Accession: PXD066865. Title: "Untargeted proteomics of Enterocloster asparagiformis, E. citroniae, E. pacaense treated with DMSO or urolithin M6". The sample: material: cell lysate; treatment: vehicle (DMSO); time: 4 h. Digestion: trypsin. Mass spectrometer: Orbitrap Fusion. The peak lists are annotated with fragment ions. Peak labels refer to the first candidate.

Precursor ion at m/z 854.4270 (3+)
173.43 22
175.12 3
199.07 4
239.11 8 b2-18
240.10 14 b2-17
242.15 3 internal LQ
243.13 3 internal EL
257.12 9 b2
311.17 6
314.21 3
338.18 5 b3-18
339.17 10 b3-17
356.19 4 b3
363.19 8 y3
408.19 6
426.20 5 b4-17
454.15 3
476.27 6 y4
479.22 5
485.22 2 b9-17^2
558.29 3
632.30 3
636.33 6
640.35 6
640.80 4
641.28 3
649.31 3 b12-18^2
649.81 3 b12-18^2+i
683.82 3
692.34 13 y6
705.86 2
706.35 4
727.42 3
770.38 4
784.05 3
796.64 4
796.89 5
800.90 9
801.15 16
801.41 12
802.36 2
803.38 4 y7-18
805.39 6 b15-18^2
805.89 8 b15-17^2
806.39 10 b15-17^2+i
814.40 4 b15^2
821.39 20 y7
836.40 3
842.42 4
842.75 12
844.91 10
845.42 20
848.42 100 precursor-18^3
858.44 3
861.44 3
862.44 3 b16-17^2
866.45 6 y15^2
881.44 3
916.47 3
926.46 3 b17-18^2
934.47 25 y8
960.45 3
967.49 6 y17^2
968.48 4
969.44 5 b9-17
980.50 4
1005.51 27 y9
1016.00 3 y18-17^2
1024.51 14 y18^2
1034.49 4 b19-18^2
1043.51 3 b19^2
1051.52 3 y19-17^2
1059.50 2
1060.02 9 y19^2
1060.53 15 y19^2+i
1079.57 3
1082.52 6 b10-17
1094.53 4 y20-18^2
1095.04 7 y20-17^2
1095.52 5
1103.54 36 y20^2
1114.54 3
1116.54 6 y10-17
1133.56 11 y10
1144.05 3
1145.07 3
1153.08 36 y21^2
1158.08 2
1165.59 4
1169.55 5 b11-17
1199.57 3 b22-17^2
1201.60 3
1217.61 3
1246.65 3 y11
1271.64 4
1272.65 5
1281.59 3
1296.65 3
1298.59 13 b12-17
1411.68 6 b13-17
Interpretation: QQVSANSDRLSELQALESELSEK 0.99
PTMs: none; Calculated mass: 2560.2617 Da; Precursor error: -1.0 ppm; Share of listed intensity explained: 66%; Cleavages seen: 14 of 22; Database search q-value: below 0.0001; Taxon: [Clostridium] asparagiforme